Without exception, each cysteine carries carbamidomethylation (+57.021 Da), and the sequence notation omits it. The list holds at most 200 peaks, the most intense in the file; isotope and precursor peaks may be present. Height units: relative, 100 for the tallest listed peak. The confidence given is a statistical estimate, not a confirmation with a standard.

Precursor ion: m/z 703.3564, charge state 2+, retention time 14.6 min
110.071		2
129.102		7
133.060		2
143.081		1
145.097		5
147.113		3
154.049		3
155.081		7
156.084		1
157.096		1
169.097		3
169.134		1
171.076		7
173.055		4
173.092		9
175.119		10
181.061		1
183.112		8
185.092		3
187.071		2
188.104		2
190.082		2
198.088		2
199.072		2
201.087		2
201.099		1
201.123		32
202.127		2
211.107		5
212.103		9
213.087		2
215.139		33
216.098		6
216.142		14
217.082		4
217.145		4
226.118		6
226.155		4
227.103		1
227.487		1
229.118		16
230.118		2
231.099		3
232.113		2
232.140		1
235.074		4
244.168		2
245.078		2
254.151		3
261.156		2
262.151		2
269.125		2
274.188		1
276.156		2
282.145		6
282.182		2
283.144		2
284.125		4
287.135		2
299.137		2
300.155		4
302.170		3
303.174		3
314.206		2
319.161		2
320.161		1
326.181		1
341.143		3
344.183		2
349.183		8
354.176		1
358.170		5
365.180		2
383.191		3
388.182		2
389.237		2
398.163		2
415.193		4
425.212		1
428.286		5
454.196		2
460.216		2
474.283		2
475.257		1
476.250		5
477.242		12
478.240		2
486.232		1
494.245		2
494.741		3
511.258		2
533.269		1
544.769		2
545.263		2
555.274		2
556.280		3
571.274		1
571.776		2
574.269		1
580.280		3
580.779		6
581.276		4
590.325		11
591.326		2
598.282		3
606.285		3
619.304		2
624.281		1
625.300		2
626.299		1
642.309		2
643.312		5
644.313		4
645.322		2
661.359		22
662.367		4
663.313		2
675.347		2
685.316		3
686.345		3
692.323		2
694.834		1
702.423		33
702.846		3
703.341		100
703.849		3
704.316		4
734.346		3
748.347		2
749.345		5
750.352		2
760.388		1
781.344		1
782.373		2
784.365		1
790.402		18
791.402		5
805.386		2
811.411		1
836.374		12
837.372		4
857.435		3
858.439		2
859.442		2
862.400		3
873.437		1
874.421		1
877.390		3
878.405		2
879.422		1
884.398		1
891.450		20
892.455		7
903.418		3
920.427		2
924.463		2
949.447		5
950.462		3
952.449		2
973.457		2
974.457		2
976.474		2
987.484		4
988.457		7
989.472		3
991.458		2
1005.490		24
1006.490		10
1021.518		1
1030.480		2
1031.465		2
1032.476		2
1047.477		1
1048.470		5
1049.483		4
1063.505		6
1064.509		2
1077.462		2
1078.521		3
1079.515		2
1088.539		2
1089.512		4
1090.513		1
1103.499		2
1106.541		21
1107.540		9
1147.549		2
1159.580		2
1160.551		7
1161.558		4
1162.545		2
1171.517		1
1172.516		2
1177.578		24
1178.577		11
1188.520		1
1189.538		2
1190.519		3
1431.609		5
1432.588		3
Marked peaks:
- 175.12: y1 +R
- 262.15: y2 +S
- 349.18: y3 +S
- 477.24: y4 +Q
- 590.33: y5 +L
- 661.36: y6 +A
- 790.40: y7 +E
- 891.45: y8 +T
- 1005.49: y9 +N
- 1106.54: y10 +T
- 1177.58: y11 +A
- 229.12: b2 +EV
- 300.16: b3 +A
- 460.22: y4-NH3
- 873.44: y8-H2O
- 874.42: y8-NH3
- 987.48: y9-H2O
- 494.25: y9-H2O^2+
- 494.74: y9-NH3^2+
- 1088.54: y10-H2O
- 1089.51: y10-NH3
- 544.77: y10-H2O^2+
- 545.26: y10-NH3^2+
- 1160.55: y11-NH3
- 580.78: y11-NH3^2+
- 211.11: b2-H2O
- 282.15: b3-H2O
- 383.19: b4-H2O
- 598.28: b6-H2O
- 201.12: a2
- 694.83: parent-NH3^2+
- 145.10: internal-AT-CO
- 155.08: internal-AT-H2O
- 173.09: internal-AT
- 188.10: internal-TN-CO
- 198.09: internal-TN-H2O
- 201.09: internal-EA
- 216.10: internal-TN
- 269.13: internal-ATN-H2O
- 287.14: internal-ATN
- 388.18: internal-ATNT
- 156.08: internal-AT-H2O iso1
- 202.13: a2 iso1
- 230.12: b2 iso1
- 581.28: y11-NH3^2+ iso1
- 591.33: y5 iso1
- 662.37: y6 iso1
- 791.40: y7 iso1
- 892.46: y8 iso1
- 1006.49: y9 iso1
- 1090.51: y10-NH3 iso1
- 1107.54: y10 iso1
- 1161.56: y11-NH3 iso1
- 1178.58: y11 iso1
Leading candidate: EVATNTEALQSSR - 0.90
Chemical formula: C56H96N18O24
Precursor error: +9.8 ppm
Bonds covered: 11 of 12
Organism: Bos taurus
Order taken from the database: E1-V2

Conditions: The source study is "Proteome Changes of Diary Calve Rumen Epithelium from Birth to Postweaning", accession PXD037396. This sample is of Bos taurus origin. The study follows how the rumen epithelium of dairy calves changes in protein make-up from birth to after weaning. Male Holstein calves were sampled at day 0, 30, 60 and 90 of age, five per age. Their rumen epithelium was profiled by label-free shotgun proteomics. The sample: strain: Holstein; material: rumen epithelium. Digested with trypsin. The fragmentation method was HCD, and the measurements were made on Q Exactive HF.